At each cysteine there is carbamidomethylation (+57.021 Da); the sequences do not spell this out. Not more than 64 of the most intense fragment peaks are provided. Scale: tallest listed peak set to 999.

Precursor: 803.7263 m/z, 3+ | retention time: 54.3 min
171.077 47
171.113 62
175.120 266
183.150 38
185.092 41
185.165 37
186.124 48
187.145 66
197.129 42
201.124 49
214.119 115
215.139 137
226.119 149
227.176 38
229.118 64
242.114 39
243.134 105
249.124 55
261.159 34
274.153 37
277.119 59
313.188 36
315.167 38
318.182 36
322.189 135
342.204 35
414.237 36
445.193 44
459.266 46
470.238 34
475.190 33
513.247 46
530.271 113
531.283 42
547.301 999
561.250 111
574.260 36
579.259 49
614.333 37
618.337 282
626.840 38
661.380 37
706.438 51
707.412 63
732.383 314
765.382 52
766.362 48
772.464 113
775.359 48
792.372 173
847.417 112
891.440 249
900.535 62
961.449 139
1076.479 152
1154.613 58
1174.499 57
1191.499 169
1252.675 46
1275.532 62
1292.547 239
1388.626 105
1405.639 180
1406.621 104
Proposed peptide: VAFCTVNVILTDDNDNAPQFR
Match confidence: 0.99
Mass error: +5.8 ppm; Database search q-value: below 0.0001; From protein: FAT atypical cadherin 1 (Fat1, A0A1L1SQU7); Organism: Mus musculus; Observed mass: 2408.157 Da
Fragment assignments: 175.12 -> y1 +R, 322.19 -> y2 +F, 547.30 -> y4 +PQ, 274.15 -> y4++, 618.34 -> y5 +A, 732.38 -> y6 +N, 847.42 -> y7 +D, 961.45 -> y8 +N, 1076.48 -> y9 +D, 1191.50 -> y10 +D, 1292.55 -> y11 +T, 1405.64 -> y12 +L, 171.11 -> b2 +VA, 318.18 -> b3 +F, 579.26 -> b5 +CT, 792.37 -> b7 +VN, 891.44 -> b8 +V, 530.27 -> y4-NH3, 1275.53 -> y11-NH3, 561.25 -> b5-H2O, 186.12 -> VN-CO internal, 187.15 -> LT-CO internal, 197.13 -> LT-H2O internal, 201.12 -> TV internal, 214.12 -> VN internal, 215.14 -> LT internal, 226.12 -> PQ internal, 227.18 -> IL internal, 313.19 -> VNV internal, 315.17 -> TVN internal, 414.24 -> TVNV internal, 445.19 -> LTDD internal

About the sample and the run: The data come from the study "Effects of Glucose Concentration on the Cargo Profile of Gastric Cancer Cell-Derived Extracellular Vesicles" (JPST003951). The material is from Mus musculus. The sample: strain: GAN-KP gastric cancer cells; material: extracellular vesicles from conditioned medium. Protease for the digest: trypsin. Which instrument? Q Exactive.